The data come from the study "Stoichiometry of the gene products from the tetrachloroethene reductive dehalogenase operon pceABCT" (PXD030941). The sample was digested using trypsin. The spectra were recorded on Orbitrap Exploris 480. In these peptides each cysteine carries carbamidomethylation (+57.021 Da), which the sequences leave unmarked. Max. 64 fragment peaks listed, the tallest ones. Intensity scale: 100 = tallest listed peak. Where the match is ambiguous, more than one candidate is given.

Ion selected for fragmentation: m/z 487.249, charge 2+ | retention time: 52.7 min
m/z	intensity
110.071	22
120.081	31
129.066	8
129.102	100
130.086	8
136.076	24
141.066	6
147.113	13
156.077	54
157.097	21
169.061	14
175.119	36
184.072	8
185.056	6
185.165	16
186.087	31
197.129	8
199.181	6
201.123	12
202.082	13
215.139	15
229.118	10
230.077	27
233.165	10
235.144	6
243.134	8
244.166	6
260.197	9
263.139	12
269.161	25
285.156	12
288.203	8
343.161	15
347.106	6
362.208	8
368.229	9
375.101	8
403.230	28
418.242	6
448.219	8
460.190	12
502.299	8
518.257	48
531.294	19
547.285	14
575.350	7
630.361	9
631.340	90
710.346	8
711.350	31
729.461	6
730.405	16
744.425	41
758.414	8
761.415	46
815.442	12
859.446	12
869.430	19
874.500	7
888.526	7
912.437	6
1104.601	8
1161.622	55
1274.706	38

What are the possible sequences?
1. NDLLDVER	99%

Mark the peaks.
631.340 is y5, 518.257 is y4, 744.425 is y6, 175.119 is y1, 403.230 is y3, 230.077 is b2, 343.161 is b3, 202.082 is a2, 859.446 is y7

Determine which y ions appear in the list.
y1, y3, y4, y5, y6 and y7.

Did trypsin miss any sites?
Count: 0.

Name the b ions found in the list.
b2 and b3.